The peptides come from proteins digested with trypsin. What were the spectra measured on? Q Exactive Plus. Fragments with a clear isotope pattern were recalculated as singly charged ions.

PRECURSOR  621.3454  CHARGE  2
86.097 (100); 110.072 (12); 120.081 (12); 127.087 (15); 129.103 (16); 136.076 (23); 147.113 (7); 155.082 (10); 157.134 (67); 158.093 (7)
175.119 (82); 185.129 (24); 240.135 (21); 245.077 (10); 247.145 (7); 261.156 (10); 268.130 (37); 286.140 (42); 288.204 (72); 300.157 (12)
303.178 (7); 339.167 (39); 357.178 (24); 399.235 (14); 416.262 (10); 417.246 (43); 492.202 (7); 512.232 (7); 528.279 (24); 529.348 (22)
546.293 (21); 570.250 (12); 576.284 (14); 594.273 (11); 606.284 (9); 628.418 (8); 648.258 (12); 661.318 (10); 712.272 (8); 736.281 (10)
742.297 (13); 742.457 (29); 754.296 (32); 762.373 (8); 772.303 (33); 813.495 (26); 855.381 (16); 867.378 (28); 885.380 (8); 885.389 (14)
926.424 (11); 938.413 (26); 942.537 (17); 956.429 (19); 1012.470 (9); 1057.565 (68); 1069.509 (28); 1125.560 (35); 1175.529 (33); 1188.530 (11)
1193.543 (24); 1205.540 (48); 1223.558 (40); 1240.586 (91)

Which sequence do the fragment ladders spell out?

A neutral mass of 1240.676 Da follows from the precursor at m/z 621.3454 with charge 2+.

y ions in order from the C-terminus, measured from water plus a proton (19.018):
y1 175.119: +156.101 = R
y2 303.178: +128.059 = Q
y3 416.262: +113.084 = L/I
y4 529.348: +113.086 = L/I
y5 628.418: +99.070 = V
y6 742.457: +114.039 = N
y7 813.495: +71.038 = A
y8 942.537: +129.042 = E
y9 1057.565: +115.028 = D
Difference between MH+ and the last y ion: 184.12 = a gap consistent with A + L/I

b series from the N-terminal end, starting value H+ (1.007):
b2 185.129: +184.122 = a gap consistent with A + L/I
b3 300.157: +115.028 = D

What the steps support is <gap 184.122>DEANVLLQR; they leave the rest open. Any L could be I.

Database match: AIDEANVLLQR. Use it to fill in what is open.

Gap 184.122 -> AI (184.121)
Whole peptide: calculated 1240.678 Da, measured 1240.676.

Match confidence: 99%
Fragment ions: 86.10 L/I immonium, 157.13 a2, 158.09 y1-NH3, 175.12 y1, 185.13 b2, 300.16 b3, 303.18 y2, 399.24 y3-NH3, 416.26 y3, 529.35 y4, 628.42 y5, 742.46 y6, 813.50 y7, 942.54 y8, 1057.57 y9